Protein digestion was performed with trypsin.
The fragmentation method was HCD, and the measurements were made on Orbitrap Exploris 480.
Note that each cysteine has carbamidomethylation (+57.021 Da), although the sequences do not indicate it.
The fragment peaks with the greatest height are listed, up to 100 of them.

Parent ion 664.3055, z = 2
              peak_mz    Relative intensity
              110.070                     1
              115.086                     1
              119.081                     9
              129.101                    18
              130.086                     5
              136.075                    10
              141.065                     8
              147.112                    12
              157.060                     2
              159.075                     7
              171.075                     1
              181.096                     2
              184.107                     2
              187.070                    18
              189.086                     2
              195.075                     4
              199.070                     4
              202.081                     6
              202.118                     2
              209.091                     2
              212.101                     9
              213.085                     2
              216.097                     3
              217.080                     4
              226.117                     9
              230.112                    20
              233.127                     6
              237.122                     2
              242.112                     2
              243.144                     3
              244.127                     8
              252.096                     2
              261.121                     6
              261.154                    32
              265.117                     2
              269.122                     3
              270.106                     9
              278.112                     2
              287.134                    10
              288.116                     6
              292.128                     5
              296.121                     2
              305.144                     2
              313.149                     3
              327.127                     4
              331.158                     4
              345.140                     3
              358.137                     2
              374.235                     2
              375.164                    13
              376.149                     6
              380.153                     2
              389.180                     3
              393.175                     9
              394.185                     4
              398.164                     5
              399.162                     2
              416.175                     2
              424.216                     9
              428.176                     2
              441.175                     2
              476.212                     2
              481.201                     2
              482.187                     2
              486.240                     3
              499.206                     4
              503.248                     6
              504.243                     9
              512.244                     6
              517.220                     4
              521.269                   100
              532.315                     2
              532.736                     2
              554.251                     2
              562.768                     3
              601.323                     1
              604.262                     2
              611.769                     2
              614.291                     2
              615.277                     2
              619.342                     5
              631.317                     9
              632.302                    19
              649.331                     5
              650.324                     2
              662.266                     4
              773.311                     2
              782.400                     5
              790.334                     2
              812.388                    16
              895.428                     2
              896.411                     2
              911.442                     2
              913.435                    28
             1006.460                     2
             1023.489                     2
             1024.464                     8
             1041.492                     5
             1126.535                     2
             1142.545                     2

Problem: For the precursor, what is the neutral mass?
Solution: 1326.596 Da, found by subtracting 1.00728 from the m/z and multiplying the difference by 2.

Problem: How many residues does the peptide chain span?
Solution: Residues: 12.

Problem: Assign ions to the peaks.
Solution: 147.112 y1+ +K; 261.154 y2+ +N; 374.235 y3+ +L; 532.315 y5+ +GT; 619.342 y6+ +S; 782.400 y7+ +Y; 911.442 y8+ +E; 1126.535 y10+ +TN; 202.081 b2+ +SN; 129.101 y1-H2O+; 130.086 y1-NH3+; 243.144 y2-H2O+; 244.127 y2-NH3+; 601.323 y6-H2O+; 504.243 y9-H2O++; 399.162 b4-H2O+; 136.075 immonium Y

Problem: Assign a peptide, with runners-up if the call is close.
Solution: SNTNEYSGTLNK
Confidence: 0.99